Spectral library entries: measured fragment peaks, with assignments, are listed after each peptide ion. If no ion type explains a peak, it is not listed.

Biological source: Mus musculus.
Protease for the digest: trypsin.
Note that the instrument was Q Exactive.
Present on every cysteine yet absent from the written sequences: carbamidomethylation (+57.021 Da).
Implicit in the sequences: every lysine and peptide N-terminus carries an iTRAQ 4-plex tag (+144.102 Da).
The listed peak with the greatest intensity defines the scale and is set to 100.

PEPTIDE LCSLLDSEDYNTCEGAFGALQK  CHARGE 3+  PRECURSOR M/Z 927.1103
120.0810[25] "immonium F"
136.0760[64] "immonium Y"
145.1080[23] "cleaved tag"
258.1930[19] "b1"
276.1340[21] "internal GAF"
291.2150[100] "y1"
347.1030[14] "internal CEG"
402.2470[29] "y2-NH3"
418.2240[18] "b2"
419.2740[38] "y2"
487.2440[25] "b3-H2O"
505.2550[43] "b3"
532.3560[18] "y3"
590.3440[21] "a4"
600.3280[44] "b4-H2O"
603.3940[17] "y4"
618.3400[59] "b4"
660.4150[43] "y5"
731.4240[20] "b5"
807.4850[32] "y6"
846.4530[48] "b6"
935.5500[22] "y8"
1062.5260[16] "b8"
1177.5500[24] "b9"
Reliability: near certain

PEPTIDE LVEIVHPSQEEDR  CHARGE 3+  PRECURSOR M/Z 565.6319
110.0710[100] "immonium H"
145.1080[19] "cleaved tag"
175.1190[30] "y1"
258.1930[7] "b1"
290.1460[7] "y2"
486.3010[38] "b3"
599.3890[29] "b4"
698.4580[10] "b5"
763.3220[20] "y6"
860.3750[33] "y7"
Reliability: near certain

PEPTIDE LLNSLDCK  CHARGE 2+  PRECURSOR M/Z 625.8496
145.1080[51] "cleaved tag"
230.1980[13] "a1"
258.1930[25] "b1"
291.2150[51] "y1"
371.2770[6] "b2"
434.2190[5] "y2-NH3"
451.2460[100] "y2"
485.3200[12] "b3"
554.3430[7] "b4-H2O"
566.2730[22] "y3"
572.3530[7] "b4"
617.3460[8] "precursor-NH3^2"
679.3580[10] "y4"
766.3900[19] "y5"
800.4640[9] "b6"
863.4050[7] "y6-NH3"
880.4320[24] "y6"
993.5170[25] "y7"
Reliability: very likely

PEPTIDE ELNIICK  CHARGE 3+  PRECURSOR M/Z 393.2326
133.0430[3] "immonium C(cam)"
145.1080[21] "cleaved tag"
246.1570[11] "a1"
274.1510[28] "b1"
291.2150[37] "y1"
359.2410[3] "a2"
387.2350[24] "b2"
433.2360[3] "y2-H2O"
434.2180[8] "y2-NH3"
451.2450[79] "y2"
473.2840[19] "a3"
484.2510[5] "b3-NH3"
501.2790[100] "b3"
564.3290[6] "y3"
586.3690[9] "a4"
614.3630[12] "b4"
Reliability: near certain

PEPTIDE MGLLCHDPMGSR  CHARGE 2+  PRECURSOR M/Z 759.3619
110.0710[7] "immonium H"
145.1090[13] "cleaved tag"
158.0920[4] "y1-NH3"
175.1190[20] "y1"
253.0930[4] "internal HD"
276.1490[4] "b1"
333.1710[5] "b2"
413.1240[5] "internal CHD"
418.2600[20] "a3"
446.2550[24] "b3"
529.2560[5] "y5-H2O"
530.2380[9] "y5-NH3"
547.2660[100] "y5"
559.3390[11] "b4"
719.3720[5] "b5"
799.3510[4] "y7"
959.3810[7] "y8"
971.4560[8] "b7"
1072.4650[6] "y9"
1242.5699[7] "y11"
Reliability: near certain

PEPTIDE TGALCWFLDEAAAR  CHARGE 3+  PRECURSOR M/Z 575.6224
120.0810[75] "immonium F"
133.0430[15] "immonium C(cam)"
158.0930[7] "y1-NH3"
159.0920[100] "immonium W"
175.1190[30] "y1"
229.1300[9] "y2-NH3"
245.0770[10] "internal DE"
246.1560[11] "b1"
300.1670[8] "y3-NH3"
316.1140[13] "internal DEA"
317.1930[13] "y3"
346.2210[13] "a3"
374.2160[64] "b3"
387.1510[7] "internal DEAA"
388.2300[38] "y4"
459.3050[17] "a4"
487.3000[74] "b4"
499.2630[9] "y5-H2O"
517.2740[63] "y5"
619.3370[26] "a5"
632.3010[93] "y6"
647.3310[79] "b5"
745.3850[81] "y7"
805.4170[18] "a6"
833.4120[22] "b6"
892.4540[33] "y8"
1078.5330[8] "y9"
Reliability: near certain